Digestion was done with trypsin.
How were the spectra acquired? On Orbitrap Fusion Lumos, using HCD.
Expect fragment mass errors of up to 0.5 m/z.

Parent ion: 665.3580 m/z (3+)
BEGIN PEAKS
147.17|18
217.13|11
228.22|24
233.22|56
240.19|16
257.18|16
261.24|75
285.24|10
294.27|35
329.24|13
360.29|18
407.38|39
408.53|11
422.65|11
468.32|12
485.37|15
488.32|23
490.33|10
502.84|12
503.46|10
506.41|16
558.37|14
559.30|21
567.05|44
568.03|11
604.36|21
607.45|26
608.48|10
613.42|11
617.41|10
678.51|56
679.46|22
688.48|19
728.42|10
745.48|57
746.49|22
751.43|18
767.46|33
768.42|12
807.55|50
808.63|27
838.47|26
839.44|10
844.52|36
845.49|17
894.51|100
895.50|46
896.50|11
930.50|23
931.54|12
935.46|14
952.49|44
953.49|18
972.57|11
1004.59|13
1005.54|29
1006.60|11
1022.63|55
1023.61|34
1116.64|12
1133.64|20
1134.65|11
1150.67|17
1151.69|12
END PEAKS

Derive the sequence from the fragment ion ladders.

The 3+ precursor ion, m/z 665.3580, has neutral mass 1993.052 Da.

Here is the y series, read from the C-terminus and starting from water plus a proton (19.018):
y1 147.17: +128.15 = K/Q
y2 294.27: +147.10 = F
y3 407.38: +113.11 = L/I
y4 506.41: +99.03 = V
y5 607.45: +101.04 = T
y6 678.51: +71.06 = A
y7 807.55: +129.04 = E
y8 894.51: +86.96 = S
y9 1022.63: +128.12 = K/Q
y10 1150.67: +128.04 = K/Q
What is left from the last y ion to MH+: 843.39 = a stretch of undetermined residues

With a proton (1.007) as the starting point, the b ladder from the N-terminus reads:
b2 261.24: +260.23 = a gap consistent with E + M, or F + L/I, or L/I + M(+15.99), or P + Y
b3 360.29: +99.05 = V
b4 488.32: +128.03 = K/Q
b5 559.30: +70.98 = A
b6 688.48: +129.18 = E
b7 745.48: +57.00 = G
b8 844.52: +99.04 = V
b9 972.57: +128.05 = K/Q

Sequence with mass gaps: [260.23 Da]V(K/Q)AEGV(K/Q)(K/Q)SEATVLF(K/Q). Read L as L or I.

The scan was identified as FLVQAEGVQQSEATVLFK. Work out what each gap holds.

FL weighs 260.152, for the gap of 260.23.
Peptide mass: 1993.052 Da (calculated).

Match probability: 99%
Peak annotations: 147.17 [y1] | 294.27 [y2] | 407.38 [y3] | 506.41 [y4] | 607.45 [y5] | 678.51 [y6] | 807.55 [y7] | 894.51 [y8] | 1022.63 [y9] | 1150.67 [y10] | 261.24 [b2] | 360.29 [b3] | 488.32 [b4] | 559.30 [b5] | 688.48 [b6] | 745.48 [b7] | 844.52 [b8] | 972.57 [b9] | 1004.59 [y9-18] | 1133.64 [y10-17] | 728.42 [b7-17] | 233.22 [a2] | 408.53 [y3 13C] | 608.48 [y5 13C] | 679.46 [y6 13C] | 746.49 [b7 13C] | 808.63 [y7 13C] | 845.49 [b8 13C] | 895.50 [y8 13C] | 1023.61 [y9 13C] | 1134.65 [y10-17 13C] | 1151.69 [y10 13C]